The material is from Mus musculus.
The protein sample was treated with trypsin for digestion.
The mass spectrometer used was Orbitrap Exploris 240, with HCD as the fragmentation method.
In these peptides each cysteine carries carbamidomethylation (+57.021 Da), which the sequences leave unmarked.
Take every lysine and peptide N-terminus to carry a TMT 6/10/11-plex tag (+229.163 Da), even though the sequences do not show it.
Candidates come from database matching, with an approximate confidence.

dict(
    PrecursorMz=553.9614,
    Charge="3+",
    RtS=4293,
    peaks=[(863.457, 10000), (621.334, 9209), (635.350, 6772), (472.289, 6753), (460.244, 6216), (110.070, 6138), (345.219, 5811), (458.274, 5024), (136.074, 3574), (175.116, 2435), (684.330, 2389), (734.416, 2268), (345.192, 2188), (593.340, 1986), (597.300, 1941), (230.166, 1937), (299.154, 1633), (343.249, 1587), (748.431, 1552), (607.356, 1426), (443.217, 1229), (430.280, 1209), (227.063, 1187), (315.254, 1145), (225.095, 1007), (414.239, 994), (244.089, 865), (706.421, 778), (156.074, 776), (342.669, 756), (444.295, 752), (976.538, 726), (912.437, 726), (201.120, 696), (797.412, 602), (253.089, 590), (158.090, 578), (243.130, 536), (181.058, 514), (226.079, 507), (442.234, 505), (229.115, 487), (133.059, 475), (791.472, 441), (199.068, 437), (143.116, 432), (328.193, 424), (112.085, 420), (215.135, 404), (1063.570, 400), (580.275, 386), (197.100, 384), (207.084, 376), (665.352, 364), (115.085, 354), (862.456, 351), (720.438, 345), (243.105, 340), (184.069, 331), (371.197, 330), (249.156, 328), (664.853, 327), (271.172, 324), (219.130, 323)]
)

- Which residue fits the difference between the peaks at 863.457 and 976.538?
  The observed gap, 113.081, agrees with the residue mass of leucine or isoleucine (L/I), 113.084.

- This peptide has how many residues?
  12 residues in total.

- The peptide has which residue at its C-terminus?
  Arginine (R).

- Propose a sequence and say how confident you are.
  1. IEYLDLSHN[+0.9840]GLR [0.99]

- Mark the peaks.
  110.070 (immonium H); 112.085 (immonium R-NH3); 136.074 (immonium Y); 158.090 (y_1-NH3+); 175.116 (y_1+); 197.100 (int(SH-CO)); 201.120 (int(LS)); 207.084 (int(SH-H2O)); 225.095 (int(SH)); 229.115 (int(LD)); 230.166 (whole tag); 253.089 (int(HN[+0.9840])); 271.172 (y_2-NH3+); 299.154 (y_5++); 315.254 (a_1+); 328.193 (y_3-NH3+); 342.669 (y_6++); 343.249 (b_1+); 345.219 (y_3+); 442.234 (y_4-H2O+); 443.217 (y_4-NH3+); 444.295 (a_2+); 460.244 (y_4+); 472.289 (b_2+); 580.275 (y_5-NH3+); 597.300 (y_5+); 607.356 (a_3+); 635.350 (b_3+); 684.330 (y_6+); 720.438 (a_4+); 748.431 (b_4+); 797.412 (y_7+); 863.457 (b_5+); 912.437 (y_8+); 976.538 (b_6+); 1063.570 (b_7+)